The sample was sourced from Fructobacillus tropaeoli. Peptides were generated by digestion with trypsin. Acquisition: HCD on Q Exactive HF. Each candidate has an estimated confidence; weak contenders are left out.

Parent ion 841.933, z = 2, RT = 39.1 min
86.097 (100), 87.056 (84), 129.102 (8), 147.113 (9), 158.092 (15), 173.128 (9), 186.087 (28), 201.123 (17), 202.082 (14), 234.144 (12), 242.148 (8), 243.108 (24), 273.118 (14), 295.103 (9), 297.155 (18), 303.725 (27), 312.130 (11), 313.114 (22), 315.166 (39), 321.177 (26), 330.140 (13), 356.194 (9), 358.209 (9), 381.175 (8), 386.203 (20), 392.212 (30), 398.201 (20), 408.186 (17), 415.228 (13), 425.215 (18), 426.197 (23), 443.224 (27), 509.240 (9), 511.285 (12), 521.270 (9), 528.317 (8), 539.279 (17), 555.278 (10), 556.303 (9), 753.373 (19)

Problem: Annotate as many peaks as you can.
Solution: 147.11 -> y_1, 234.14 -> y_2, 321.18 -> y_3, 392.21 -> y_4, 555.28 -> y_5, 753.37 -> y_7, 201.12 -> b_2, 315.17 -> b_3, 386.20 -> b_4, 443.22 -> b_5, 556.30 -> b_6, 129.10 -> y_1-H2O, 297.16 -> b_3-H2O, 425.22 -> b_5-H2O, 426.20 -> b_5-NH3, 539.28 -> b_6-NH3, 173.13 -> a_2, 358.21 -> a_4, 415.23 -> a_5, 528.32 -> a_6, 158.09 -> int NA-CO, 186.09 -> int NA, 202.08 -> int SN, 242.15 -> int AGL, 243.11 -> int NAG, 273.12 -> int SNA, 330.14 -> int SNAG, 356.19 -> int NAGL, 86.10 -> imm L/I, 87.06 -> imm N

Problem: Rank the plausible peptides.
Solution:
* LSNAGLTVSSPTYASSK | 99%

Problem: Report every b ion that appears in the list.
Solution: b2, b3, b4, b5 and b6.

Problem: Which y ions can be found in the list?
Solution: y1, y2, y3, y4, y5 and y7.

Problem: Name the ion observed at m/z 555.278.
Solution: Identity of m/z 555.278: y_5 - the last 5 residues (YASSK), charge 1+.